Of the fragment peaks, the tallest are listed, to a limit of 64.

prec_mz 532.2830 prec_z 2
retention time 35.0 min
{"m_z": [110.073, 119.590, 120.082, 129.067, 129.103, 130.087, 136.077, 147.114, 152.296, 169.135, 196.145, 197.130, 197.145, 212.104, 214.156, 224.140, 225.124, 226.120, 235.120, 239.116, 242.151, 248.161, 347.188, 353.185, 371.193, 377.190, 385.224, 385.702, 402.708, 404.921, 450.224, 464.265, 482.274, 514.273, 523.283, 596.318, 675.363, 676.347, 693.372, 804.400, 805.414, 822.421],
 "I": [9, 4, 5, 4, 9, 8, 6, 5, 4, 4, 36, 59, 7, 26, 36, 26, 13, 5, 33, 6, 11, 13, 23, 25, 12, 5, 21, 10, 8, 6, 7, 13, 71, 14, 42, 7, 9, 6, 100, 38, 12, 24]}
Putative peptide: QLEPNPHTK (99%)
Mods: none; Formula: C46H74N14O15; Calculated mass: 1062.5458 Da; Matched intensity: 77%; Cleavages seen: 7 of 8; Protein match: Receptor tyrosine-protein kinase erbB-3 (ERBB3, P21860); Residues: 271-279; Taxon: Homo sapiens; Neutral mass: 1062.551 Da
Peak labels:
147.114: y1
248.161: y2
385.224: y3
482.274: y4
596.318: y5
693.372: y6
347.188: y6^2
822.421: y7
242.151: b2
371.193: b3
129.103: y1-H2O
130.087: y1-NH3
464.265: y4-H2O
675.363: y6-H2O
676.347: y6-NH3
804.400: y7-H2O
402.708: y7-H2O^2
224.140: b2-H2O
225.124: b2-NH3
353.185: b3-H2O
450.224: b8-H2O^2
214.156: a2
523.283: precursor-H2O^2
212.104: internal PN
235.120: internal PH
239.116: internal HT
110.073: imm. H

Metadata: Origin (species): Homo sapiens. Fragmentation method: HCD.